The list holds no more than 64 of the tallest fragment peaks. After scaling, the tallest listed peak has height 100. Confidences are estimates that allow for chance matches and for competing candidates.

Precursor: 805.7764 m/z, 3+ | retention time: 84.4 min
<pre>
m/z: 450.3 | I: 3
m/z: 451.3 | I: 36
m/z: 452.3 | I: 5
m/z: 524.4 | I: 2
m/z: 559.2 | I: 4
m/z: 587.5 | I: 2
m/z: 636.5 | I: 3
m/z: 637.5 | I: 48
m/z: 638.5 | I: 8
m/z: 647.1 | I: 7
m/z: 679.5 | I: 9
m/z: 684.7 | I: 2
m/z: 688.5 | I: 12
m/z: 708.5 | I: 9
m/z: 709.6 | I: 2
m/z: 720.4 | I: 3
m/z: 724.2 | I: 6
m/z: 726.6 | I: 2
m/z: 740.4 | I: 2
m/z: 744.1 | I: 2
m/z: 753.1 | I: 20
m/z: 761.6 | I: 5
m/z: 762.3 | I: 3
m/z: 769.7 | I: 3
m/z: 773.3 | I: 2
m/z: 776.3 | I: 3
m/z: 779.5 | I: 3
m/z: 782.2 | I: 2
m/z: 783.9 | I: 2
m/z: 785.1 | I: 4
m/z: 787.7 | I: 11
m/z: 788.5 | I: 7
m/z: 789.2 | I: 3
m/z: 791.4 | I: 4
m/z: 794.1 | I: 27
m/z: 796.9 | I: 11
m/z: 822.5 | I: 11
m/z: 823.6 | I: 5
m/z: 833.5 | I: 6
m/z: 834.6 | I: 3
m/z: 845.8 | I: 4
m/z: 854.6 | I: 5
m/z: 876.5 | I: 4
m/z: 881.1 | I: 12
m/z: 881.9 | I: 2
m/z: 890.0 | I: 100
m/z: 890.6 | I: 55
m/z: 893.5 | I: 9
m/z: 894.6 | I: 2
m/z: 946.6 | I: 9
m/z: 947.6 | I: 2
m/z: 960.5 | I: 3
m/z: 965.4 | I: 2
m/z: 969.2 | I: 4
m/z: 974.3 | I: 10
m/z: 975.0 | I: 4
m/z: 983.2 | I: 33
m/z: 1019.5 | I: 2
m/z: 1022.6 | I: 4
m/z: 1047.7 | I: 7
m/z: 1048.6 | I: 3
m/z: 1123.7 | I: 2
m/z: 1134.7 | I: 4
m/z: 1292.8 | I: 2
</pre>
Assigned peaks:
890.0 b14++
637.5 y2
451.3 y1
983.2 b15++
753.1 b11-H2O++
688.5 b10-H2O++
881.1 b14-H2O++
822.5 y4
974.3 b15-H2O++
946.6 b5
708.5 y3
893.5 y5
638.5 y2 iso1
647.1 b9++
1047.7 b6
833.5 b4
854.6 b13++
823.6 y4 iso1
452.3 y1 iso1
1134.7 b7
1022.6 y6
876.5 y5-NH3
720.4 b3
1048.6 b6 iso1
834.6 b4 iso1
947.6 b5 iso1
894.6 y5 iso1
1123.7 y7
1292.8 b9
709.6 y3 iso1
Best hit: (tmtpro)-TQWLLTSGTTEANAWK(tmtpro)
Match probability: 0.99
Alternative assignments: -
Modifications: a TMTpro tag on the N-terminus and a TMTpro tag on K16
Elemental formula: C97[13C]14H173N23[15N]4O32
Monoisotopic mass: 2414.3091 Da
Share of listed intensity explained: 65%
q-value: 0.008
Protein match: Streptavidin (P22629)
Observed mass: 2414.307 Da
Peptide ends: one end was not made by the enzyme

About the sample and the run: Sampled organism(s): Drosophila melanogaster. The sample: material: larval brain; extract: streptavidin pull-down of biotinylated proteins. Proteins were subjected to digestion with trypsin. Measured on Orbitrap Fusion Lumos (CID). The fragment scans are low resolution (about ±0.5 m/z).